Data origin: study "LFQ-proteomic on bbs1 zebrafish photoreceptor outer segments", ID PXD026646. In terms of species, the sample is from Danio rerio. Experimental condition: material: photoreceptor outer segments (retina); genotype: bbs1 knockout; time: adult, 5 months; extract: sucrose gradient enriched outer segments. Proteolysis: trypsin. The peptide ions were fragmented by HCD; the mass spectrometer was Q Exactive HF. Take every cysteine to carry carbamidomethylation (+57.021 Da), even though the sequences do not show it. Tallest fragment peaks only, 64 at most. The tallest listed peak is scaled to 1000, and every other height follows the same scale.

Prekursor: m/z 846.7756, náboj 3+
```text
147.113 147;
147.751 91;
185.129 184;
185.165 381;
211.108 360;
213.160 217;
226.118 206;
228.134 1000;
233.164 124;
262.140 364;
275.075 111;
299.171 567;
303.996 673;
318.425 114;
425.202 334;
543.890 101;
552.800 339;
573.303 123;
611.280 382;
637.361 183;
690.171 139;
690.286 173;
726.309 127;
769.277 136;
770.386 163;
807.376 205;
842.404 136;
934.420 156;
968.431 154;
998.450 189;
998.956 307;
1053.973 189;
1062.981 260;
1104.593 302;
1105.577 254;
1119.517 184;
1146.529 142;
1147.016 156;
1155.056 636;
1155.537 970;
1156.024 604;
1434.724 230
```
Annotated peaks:
| m/z | ion |
|---|---|
| 147.113 | y1 +K |
| 262.140 | y2 +D |
| 425.202 | y3 +Y |
| 637.361 | y5 +VL |
| 1104.593 | y9 |
| 552.800 | y9^2 |
| 213.160 | b2 +VL |
| 1434.724 | b12 |
| 185.165 | a2 |
Peptide call: VLQQLTHLQEDEPQLEVLYDK
Chance of being right: 0.90
Other contenders: none found
Modified residues: none | Formula: C113H180N28O38 | Backbone bonds with an ion: 6 of 20 | Protein's organism: Danio rerio